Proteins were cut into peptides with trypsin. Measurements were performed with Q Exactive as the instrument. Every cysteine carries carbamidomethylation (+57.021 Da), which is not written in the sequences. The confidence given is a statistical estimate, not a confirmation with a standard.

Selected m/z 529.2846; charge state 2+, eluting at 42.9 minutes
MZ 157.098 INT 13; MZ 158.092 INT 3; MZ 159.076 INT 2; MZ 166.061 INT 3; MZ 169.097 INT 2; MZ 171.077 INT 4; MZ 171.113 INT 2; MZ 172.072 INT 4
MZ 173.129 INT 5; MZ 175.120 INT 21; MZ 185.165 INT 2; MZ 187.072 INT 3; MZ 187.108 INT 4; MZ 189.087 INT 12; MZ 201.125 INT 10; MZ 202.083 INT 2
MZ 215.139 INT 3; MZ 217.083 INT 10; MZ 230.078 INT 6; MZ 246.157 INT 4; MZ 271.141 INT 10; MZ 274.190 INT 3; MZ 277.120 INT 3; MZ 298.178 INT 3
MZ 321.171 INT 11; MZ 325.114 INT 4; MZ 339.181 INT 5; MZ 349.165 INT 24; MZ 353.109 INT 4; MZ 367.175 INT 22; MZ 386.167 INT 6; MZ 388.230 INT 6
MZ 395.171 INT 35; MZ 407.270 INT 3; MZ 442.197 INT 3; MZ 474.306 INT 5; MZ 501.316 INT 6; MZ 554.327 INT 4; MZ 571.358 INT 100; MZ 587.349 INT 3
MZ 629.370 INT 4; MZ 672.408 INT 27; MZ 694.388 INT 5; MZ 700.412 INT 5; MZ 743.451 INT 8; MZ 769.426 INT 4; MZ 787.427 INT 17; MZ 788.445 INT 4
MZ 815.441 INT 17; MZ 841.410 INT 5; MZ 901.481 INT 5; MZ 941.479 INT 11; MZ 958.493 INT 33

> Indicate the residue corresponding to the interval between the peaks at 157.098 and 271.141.
Subtraction gives 114.043, which matches the residue mass of asparagine (N) (114.043).

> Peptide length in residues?
A total of 10 residues.

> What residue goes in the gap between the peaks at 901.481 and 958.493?
Difference 57.012, in line with glycine (G) (residue mass 57.021).

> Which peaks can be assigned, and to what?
{"b2": 157.098, "y1-NH3": 158.092, "int. GN": 172.072, "int. SL-CO": 173.129, "y1": 175.120, "int. DT-CO": 189.087, "int. SL": 201.125, "int. ND-CO": 202.083, "int. DT": 217.083, "int. ND": 230.078, "b3": 271.141, "y2": 274.190, "int. PSL": 298.178, "b4": 386.167, "y4": 474.306, "y5-NH3": 554.327, "y5": 571.358, "y6": 672.408, "y7-H2O": 769.426, "y7": 787.427, "y8": 901.481, "y9-NH3": 941.479, "y9": 958.493}

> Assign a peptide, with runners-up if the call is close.
VGNDTPSLVR (high, 99%)

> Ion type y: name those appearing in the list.
y1, y2, y4, y5, y6, y7, y8 and y9.